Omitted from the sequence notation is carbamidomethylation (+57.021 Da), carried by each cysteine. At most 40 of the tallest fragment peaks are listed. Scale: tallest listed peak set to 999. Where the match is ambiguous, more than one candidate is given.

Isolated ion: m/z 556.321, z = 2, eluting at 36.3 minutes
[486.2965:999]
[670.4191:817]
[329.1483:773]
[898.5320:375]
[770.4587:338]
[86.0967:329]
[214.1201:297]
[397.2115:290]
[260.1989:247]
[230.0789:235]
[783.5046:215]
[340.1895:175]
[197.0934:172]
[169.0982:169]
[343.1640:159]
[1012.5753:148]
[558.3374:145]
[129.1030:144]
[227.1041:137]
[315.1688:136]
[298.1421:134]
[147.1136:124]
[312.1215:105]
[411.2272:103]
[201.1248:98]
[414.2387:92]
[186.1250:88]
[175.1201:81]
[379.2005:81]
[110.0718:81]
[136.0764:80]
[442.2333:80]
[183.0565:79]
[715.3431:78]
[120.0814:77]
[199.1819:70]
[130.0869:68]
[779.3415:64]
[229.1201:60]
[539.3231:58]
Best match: VNDIIAPELK
Assignment confidence: 99%
PTMs: none
Molecular formula: C50H86N12O16
Calculated monoisotopic mass: 1110.6285 Da
Intensity explained: 80%
Backbone bonds with an ion: 7 of 9
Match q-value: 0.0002
Taxon: Prevotella intermedia
Order not shown by the fragments: I5-A6, P7-E8
Peak annotations: Imm-L/I (86.0967) | y1-18 (129.1030) | y1-17 (130.0869) | y1 (147.1136) | internal AP (169.0982) | a2 (186.1250) | b2-17 (197.0934) | internal DI-28 (201.1248) | b2 (214.1201) | internal PE (227.1041) | internal DI (229.1201) | internal ND (230.0789) | y2 (260.1989) | internal APE (298.1421) | b3-17 (312.1215) | b3 (329.1483) | internal PEL (340.1895) | internal NDI (343.1640) | internal IAPE (411.2272) | a4 (414.2387) | b4 (442.2333) | y4 (486.2965) | y5-18 (539.3231) | y6 (670.4191) | y7 (783.5046) | y8 (898.5320) | y9 (1012.5753)

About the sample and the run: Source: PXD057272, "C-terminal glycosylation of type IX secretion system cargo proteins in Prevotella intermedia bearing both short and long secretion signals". Taxonomy: Prevotella intermedia ATCC 25611 = DSM 20706. Conditions of this sample: strain: ATCC 25611; medium: brain-heart infusion and tryptic soy broth with hemin, vitamin K and cysteine; time: 24 h growth. The digest was prepared with trypsin. For these measurements the instrument was Orbitrap Fusion Lumos.